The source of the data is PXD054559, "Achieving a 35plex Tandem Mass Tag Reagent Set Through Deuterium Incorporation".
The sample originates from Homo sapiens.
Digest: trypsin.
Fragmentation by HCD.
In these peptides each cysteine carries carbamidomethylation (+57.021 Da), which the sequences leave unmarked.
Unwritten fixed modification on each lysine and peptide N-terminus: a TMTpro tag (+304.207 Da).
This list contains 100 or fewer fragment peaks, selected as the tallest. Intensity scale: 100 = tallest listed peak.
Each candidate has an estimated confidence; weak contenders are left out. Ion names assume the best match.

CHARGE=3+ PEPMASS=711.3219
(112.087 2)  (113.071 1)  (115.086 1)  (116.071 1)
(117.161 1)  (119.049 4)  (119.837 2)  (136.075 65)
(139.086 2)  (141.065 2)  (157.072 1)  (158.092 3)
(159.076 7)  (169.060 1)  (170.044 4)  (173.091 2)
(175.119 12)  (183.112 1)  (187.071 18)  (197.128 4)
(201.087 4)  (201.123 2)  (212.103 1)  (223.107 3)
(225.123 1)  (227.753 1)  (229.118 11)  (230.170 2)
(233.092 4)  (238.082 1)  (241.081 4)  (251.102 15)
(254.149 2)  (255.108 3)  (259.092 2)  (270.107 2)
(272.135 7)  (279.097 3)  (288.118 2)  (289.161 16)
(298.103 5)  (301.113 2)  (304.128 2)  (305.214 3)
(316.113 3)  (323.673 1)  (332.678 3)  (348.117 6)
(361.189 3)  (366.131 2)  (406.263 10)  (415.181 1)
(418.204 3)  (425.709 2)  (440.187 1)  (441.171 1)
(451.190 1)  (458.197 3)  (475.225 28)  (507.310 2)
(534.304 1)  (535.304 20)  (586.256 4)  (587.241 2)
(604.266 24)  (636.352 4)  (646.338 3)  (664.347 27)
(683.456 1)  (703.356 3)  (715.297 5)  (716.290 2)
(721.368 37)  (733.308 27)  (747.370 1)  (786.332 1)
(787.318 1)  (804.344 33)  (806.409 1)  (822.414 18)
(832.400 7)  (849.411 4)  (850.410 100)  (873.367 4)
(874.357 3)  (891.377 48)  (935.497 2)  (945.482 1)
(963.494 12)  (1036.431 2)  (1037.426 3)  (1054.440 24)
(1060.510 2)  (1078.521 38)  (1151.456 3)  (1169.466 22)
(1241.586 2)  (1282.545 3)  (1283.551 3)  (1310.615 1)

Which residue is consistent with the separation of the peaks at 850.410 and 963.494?
They sit 113.084 apart, and that matches leucine or isoleucine (L/I) (residue mass 113.084).

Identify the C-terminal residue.
The residue is arginine (R).

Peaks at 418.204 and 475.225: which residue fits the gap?
The gap amounts to 57.021; the matching residue is glycine (G) at residue mass 57.021.

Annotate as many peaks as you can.
175.12 y1
289.16 y2
418.20 y3
475.23 y4
604.27 y5
733.31 y6
804.34 y7
891.38 y8
1054.44 y9
1169.47 y10
1282.55 y11
406.26 b1
535.30 b2
664.35 b3
721.37 b4
850.41 b5
963.49 b6
1078.52 b7
1241.59 b8
158.09 y1-NH3
272.14 y2-NH3
458.20 y4-NH3
586.26 y5-H2O
587.24 y5-NH3
715.30 y6-H2O
786.33 y7-H2O
787.32 y7-NH3
873.37 y8-H2O
874.36 y8-NH3
1036.43 y9-H2O
1151.46 y10-H2O
646.34 b3-H2O
703.36 b4-H2O
832.40 b5-H2O
945.48 b6-H2O
1060.51 b7-H2O
1310.62 b9-H2O
507.31 a2
636.35 a3
822.41 a5
935.50 a6
141.07 SA-H2O internal
159.08 SA internal
169.06 EG-H2O internal
173.09 AE-CO internal
187.07 EG internal
201.09 AE internal
201.12 ID-CO internal
223.11 YS-CO internal
229.12 ID internal
233.09 YS-H2O internal
241.08 EE-H2O internal
251.10 YS internal
259.09 EE internal
270.11 SAE-H2O internal
279.10 DY internal
288.12 SAE internal
298.10 EEG-H2O internal
301.11 GEN internal
316.11 EEG internal
348.12 DYS-H2O internal
366.13 DYS internal
415.18 GEID internal
112.09 imm. R-NH3
136.08 imm. Y
305.21 intact tag
1037.43 y9-H2O 13C
1283.55 y11 13C

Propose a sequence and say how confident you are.
TEEGEIDYSAEEGENR
Confidence: secure

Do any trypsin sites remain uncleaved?
Count: 0.

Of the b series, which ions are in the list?
b1, b2, b3, b4, b5, b6, b7 and b8.

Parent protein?
Heterogeneous nuclear ribonucleoprotein L-like (HNRNPLL, Q8WVV9), residues 27 to 42.